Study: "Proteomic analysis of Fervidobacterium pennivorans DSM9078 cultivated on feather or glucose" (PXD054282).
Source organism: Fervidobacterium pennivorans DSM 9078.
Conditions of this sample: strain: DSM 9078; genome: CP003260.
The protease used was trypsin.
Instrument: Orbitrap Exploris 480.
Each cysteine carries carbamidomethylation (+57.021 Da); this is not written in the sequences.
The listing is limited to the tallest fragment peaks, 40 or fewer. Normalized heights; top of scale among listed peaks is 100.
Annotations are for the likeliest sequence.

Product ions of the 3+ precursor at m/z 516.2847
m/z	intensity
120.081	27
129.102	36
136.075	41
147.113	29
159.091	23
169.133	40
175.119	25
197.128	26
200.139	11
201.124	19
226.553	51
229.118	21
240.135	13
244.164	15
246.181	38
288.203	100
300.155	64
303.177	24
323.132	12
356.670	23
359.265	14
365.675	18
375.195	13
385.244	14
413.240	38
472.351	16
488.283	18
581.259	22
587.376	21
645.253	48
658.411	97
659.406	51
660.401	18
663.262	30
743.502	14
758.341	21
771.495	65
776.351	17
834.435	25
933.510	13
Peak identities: {"147.11": "y1", "246.18": "y2", "359.27": "y3", "472.35": "y4", "587.38": "y5", "658.41": "y6", "771.50": "y7", "663.26": "b5", "776.35": "b6", "129.10": "y1-H2O", "240.14": "b2-H2O", "645.25": "b5-H2O", "323.13": "b5-H2O 2+", "758.34": "b6-H2O", "300.16": "internal IAD", "413.24": "internal IIAD"}
Proposed peptides: {"EKEM(+15.99)EIIADLIVK": "confident, 99%"}
Modifications: oxidation on M4
Backbone bonds with an ion: 8 of 12
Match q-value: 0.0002
From protein: Serine hydroxymethyltransferase (glyA, H9UAC1)
Protein's organism: Fervidobacterium pennivorans
Order taken from the database: E1-E5